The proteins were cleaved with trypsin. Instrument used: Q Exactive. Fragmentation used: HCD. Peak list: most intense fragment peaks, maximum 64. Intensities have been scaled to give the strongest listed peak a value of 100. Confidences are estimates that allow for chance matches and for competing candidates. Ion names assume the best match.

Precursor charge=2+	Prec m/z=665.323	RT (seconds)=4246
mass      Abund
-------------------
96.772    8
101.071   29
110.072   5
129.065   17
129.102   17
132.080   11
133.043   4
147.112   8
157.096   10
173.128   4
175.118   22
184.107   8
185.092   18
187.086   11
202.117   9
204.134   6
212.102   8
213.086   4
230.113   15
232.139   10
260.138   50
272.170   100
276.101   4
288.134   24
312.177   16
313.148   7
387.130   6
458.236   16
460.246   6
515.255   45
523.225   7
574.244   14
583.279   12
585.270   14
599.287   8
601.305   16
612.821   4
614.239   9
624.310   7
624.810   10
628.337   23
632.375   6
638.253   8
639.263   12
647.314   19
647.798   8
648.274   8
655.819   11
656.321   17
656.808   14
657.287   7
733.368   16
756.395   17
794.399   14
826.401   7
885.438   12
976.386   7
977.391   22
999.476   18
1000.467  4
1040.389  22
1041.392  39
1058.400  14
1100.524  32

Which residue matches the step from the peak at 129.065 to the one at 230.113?
gap=101.048; residue=threonine (T); residue mass=101.048

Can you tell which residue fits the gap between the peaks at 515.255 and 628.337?
The spacing comes out at 113.082. That corresponds to leucine or isoleucine (L/I), residue mass 113.084.

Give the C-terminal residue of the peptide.
Arginine (R).

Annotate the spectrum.
101.071: a1
129.065: b1
175.118: y1
202.117: a2
212.102: b2-H2O
230.113: b2
232.139: y2
313.148: b3-H2O
458.236: y4
515.255: y5
574.244: b5
628.337: y6
656.321: precursor-H2O++
656.808: precursor-NH3++
756.395: y7
885.438: y8
999.476: y9
1100.524: y10

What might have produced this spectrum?
[+57.0215]-ATTNEQLGPEGR
ID confidence: strong